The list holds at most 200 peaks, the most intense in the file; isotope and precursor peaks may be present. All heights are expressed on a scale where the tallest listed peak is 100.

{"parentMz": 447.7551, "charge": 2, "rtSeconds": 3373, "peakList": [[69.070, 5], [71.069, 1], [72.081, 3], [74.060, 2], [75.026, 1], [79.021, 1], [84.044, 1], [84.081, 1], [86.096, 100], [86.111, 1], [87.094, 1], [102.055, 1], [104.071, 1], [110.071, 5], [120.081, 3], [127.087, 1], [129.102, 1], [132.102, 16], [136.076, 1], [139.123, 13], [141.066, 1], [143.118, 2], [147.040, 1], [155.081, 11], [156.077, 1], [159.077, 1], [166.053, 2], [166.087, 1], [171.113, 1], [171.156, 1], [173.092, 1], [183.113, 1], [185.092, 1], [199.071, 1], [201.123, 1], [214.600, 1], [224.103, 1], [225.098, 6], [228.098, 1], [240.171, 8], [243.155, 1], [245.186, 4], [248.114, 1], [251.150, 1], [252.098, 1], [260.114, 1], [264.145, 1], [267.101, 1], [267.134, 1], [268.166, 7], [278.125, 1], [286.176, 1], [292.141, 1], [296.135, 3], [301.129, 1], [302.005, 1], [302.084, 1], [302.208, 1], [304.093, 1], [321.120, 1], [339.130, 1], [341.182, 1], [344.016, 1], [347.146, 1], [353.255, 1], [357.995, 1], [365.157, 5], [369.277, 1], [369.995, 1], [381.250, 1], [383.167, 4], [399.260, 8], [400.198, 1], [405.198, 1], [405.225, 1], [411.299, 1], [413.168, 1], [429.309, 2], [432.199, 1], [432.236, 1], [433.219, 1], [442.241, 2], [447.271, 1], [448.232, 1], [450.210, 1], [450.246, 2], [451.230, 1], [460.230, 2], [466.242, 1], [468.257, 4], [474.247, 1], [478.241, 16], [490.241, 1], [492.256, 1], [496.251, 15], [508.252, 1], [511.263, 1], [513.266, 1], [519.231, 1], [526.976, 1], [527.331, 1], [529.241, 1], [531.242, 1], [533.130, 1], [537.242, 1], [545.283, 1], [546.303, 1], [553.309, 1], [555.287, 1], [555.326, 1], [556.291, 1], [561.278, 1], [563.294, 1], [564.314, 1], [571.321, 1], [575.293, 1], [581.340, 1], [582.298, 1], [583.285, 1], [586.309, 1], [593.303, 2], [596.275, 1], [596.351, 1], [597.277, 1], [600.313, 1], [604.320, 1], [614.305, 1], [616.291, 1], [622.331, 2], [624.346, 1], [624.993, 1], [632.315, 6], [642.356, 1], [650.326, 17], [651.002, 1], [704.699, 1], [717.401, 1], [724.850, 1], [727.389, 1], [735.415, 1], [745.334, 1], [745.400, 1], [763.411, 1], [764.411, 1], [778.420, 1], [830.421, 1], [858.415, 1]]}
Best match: HSASIPGIL 99%
Modifications: none
Calculated mass: 893.4971 Da
Precursor mass error: -1.6 ppm
Cleavages seen: 7 of 8
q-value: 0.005
Species: Homo sapiens
Stretches of unproven order: H1-S2
Labelled peaks:
mz,ion
86.096,Imm-L/I
110.071,Imm-H
127.087,int. PG-CO
132.102,y1
141.066,int. SA-H2O
143.118,int. GI-CO
155.081,int. PG
159.077,int. SA
171.113,int. GI
183.113,int. SI-H2O
201.123,int. SI
225.098,b2
245.186,y2
268.166,int. IPG
278.125,b3-H2O
296.135,b3
302.208,y3
365.157,b4-H2O
381.250,y4-H2O
383.167,b4
399.260,y4
468.257,a5
478.241,b5-H2O
496.251,b5
575.293,b6-H2O
593.303,b6
622.331,a7
632.315,b7-H2O
650.326,b7
735.415,a8
745.400,b8-H2O
763.411,b8
764.411,b8 isotope

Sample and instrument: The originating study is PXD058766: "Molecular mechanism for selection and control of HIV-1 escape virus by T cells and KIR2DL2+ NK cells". Species in the dataset: Homo sapiens and Human immunodeficiency virus 1. The study examines how HLA-C*12:02-restricted CD8+ T cells select an HIV-1 Pol escape mutant (PolV472A) and how KIR2DL2+ NK cells recognise cells infected with it. HLA class I immunopeptidomes were profiled from CD4.221-C*12:02 cells infected with wild-type NL4-3 or the PolV472A mutant virus, each sample split into odd and even HPLC fraction pools. The sample: strain: CD4.221-C*12:02; material: B lymphoblastoid cells; treatment: HIV-1 NL4-3 PolV472A infection; genotype: virus Pol V472A mutant; time: 3 days post infection; extract: HLA class I peptides (W6/32 immunoprecipitation); fraction: even fraction pool. Data were acquired on peptides that had not been treated with a protease. Acquired on Q Exactive HF.